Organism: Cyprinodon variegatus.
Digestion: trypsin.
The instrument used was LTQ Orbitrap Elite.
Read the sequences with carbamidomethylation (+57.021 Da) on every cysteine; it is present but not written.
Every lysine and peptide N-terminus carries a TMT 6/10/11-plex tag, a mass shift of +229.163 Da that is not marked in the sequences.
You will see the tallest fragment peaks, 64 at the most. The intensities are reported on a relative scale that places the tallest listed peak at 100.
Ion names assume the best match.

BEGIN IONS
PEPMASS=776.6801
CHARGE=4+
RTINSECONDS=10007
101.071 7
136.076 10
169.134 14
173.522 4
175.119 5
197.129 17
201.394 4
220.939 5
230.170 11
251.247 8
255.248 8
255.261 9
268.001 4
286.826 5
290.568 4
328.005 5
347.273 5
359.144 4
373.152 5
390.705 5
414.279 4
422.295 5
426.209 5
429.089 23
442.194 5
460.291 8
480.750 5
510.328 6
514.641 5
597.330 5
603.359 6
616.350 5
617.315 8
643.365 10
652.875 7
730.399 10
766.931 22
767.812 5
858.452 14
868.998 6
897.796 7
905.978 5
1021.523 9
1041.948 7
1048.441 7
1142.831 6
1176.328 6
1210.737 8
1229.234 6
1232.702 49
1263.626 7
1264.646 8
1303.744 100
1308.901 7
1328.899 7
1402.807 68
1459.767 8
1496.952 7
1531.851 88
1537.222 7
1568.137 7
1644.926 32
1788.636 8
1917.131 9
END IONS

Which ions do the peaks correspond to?
175.119: y1 | 617.315: y4 | 730.399: y5 | 858.452: y6 | 1021.523: y7 | 1459.767: y11 | 460.291: b4²⁺ | 1232.702: b7 | 1303.744: b8 | 1402.807: b9 | 1531.851: b10 | 1644.926: b11 | 643.365: b8-H2O²⁺ | 169.134: int(PV-CO) | 197.129: int(PV) | 101.071: immonium Q | 136.076: immonium Y | 230.170: tag ion

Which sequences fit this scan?
KQFGPSEAVELPVLEYQLQQWR [very strong, 99%]

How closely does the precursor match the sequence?
The deviation from the calculated m/z of 776.6800 is +0.2 ppm.